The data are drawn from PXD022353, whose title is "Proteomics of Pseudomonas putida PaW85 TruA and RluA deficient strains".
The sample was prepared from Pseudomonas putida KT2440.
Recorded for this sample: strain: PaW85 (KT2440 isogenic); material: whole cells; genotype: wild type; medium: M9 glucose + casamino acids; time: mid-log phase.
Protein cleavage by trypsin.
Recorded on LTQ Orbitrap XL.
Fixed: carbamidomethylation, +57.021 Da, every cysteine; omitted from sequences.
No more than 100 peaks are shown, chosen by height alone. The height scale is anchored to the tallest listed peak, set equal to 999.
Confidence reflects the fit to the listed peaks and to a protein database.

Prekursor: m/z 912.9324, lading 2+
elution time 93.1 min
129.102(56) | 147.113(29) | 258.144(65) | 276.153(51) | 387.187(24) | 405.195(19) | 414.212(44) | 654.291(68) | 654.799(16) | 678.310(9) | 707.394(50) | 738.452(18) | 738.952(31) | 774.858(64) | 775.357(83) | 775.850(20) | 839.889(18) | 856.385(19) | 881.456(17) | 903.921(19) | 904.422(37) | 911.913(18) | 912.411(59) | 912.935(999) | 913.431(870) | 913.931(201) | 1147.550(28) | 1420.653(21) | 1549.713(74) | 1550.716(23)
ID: IYHIDRGYECIEEK, 99%
Chemical formula: C80H121N21O26S; Calculated mass: 1823.8512 Da; Bonds covered: 8 of 13; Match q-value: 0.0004; From protein: UDP-N-acetylglucosamine 1-carboxyvinyltransferase (murA, Q88P88); Organism: Pseudomonas putida; Order not fixed by the main ion series: I4-E9
Ion assignments: 912.94 (p++) | 913.43 (p++ iso1) | 913.93 (p++ iso2) | 775.36 (b12++) | 1549.71 (b12) | 654.29 (b10++) | 258.14 (y2-H2O) | 774.86 (y12++) | 129.10 (y1-H2O) | 276.15 (y2) | 414.21 (b3) | 904.42 (p-NH3++) | 147.11 (y1) | 1147.55 (b9) | 387.19 (y3-H2O) | 1550.72 (b12 iso1) | 1420.65 (b11) | 856.39 (y13++) | 903.92 (p-H2O++) | 405.20 (y3) | 839.89 (b13++) | 678.31 (y5)